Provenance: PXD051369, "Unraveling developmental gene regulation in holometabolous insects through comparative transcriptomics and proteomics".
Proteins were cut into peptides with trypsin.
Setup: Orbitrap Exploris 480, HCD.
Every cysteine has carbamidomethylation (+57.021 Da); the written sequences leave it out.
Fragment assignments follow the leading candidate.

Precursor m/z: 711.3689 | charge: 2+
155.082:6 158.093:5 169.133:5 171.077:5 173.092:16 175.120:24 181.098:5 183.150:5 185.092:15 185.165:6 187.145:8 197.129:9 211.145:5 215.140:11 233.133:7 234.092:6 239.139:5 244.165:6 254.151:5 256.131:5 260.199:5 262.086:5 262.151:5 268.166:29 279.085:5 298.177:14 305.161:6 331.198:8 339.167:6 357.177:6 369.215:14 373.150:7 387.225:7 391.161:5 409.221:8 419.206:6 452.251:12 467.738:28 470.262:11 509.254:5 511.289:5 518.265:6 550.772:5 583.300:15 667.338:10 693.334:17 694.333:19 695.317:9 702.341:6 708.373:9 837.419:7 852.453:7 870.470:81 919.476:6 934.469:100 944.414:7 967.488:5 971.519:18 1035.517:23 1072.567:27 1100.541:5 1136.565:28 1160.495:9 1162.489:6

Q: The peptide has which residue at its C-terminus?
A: Arginine [R].

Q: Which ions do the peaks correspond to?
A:
b2-18 155.082
y1-17 158.093
b2 173.092
y1 175.120
TI-28 internal 187.145
TI-18 internal 197.129
TI internal 215.140
y2 262.151
b3-18 268.166
b4-18 369.215
b4 387.225
y8^2+ 467.738
b5-18 470.262
y9-18^2+ 509.254
y9^2+ 518.265
y12-17^2+ 667.338
y6 708.373
y7 837.419
y8-64 870.470
y8 934.469
y9-64 971.519
y9 1035.517
y10-64 1072.567
y10 1136.565

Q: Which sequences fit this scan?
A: ATITTPETM[+15.9949]VVSR
Conf.: 0.99

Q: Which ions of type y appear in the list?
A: y1, y2, y6, y7, y8, y9 and y10.

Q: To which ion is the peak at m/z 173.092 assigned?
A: That peak, m/z 173.092, is b2: the first 2 residues (AT), charge 1+.

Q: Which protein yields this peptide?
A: Inter-alpha-trypsin inhibitor heavy chain H4-like (A0A8R2HM57), residues 23 to 35 (shared; other genes: 3).

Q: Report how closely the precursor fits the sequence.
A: Referenced to the computed m/z of 711.3689, the error is 0.0 ppm.